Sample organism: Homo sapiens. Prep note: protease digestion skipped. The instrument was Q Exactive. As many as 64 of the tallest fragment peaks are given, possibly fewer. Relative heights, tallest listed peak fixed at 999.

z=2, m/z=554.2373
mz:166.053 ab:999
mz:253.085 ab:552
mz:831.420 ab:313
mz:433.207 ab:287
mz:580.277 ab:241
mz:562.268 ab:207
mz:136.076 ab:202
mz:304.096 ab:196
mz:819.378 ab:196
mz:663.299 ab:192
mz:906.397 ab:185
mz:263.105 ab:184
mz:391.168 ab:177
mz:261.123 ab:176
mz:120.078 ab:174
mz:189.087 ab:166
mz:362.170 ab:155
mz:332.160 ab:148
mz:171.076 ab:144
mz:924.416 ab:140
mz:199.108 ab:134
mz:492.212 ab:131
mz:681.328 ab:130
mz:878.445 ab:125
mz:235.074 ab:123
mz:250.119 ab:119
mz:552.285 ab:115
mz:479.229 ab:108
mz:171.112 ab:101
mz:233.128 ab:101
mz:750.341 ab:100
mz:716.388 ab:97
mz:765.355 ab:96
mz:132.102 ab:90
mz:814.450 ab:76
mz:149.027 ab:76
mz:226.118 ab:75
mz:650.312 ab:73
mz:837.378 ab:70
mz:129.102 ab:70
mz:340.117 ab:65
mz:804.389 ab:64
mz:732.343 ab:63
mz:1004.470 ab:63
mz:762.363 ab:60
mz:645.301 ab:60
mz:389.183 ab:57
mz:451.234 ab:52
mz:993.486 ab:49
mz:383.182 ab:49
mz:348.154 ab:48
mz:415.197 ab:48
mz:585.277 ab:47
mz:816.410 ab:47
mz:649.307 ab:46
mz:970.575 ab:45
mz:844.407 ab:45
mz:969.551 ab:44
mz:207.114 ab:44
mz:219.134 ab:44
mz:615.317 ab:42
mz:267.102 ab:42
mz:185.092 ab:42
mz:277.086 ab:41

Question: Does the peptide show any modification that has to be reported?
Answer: Yes. Present: oxidation on M10.

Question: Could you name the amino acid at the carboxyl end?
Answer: The residue is methionine (M).

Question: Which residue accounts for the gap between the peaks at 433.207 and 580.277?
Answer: Difference 147.070, in line with phenylalanine (F) (residue mass 147.068).

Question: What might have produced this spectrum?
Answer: TPYAFTSSSM[+15.9949]
Certainty: secure
Not ruled out: none

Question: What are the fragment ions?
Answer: 120.08 Imm-F | 136.08 Imm-Y | 166.05 y(1) | 171.11 a(2) | 189.09 y(2)-CH4SO | 199.11 b(2) | 233.13 internal PY-CO | 235.07 y(2)-H2O | 253.09 y(2) | 261.12 internal PY | 332.16 internal PYA | 340.12 y(3) | 362.17 b(3) | 415.20 b(4)-H2O | 433.21 b(4) | 479.23 internal PYAF | 552.29 a(5) | 562.27 b(5)-H2O | 580.28 b(5) | 681.33 b(6) | 750.34 b(7)-H2O | 837.38 b(8)-H2O | 924.42 b(9)-H2O

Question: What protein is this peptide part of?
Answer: Centromere protein N (CENPN, Q96H22), residues 158 to 167.

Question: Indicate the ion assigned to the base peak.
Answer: At m/z 166.053: y(1), corresponding to the last residue (M), charge 1+.

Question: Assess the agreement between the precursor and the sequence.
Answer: Referenced to the computed m/z of 554.2368, the error is +0.9 ppm.

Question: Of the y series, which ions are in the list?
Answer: y1, y2 and y3.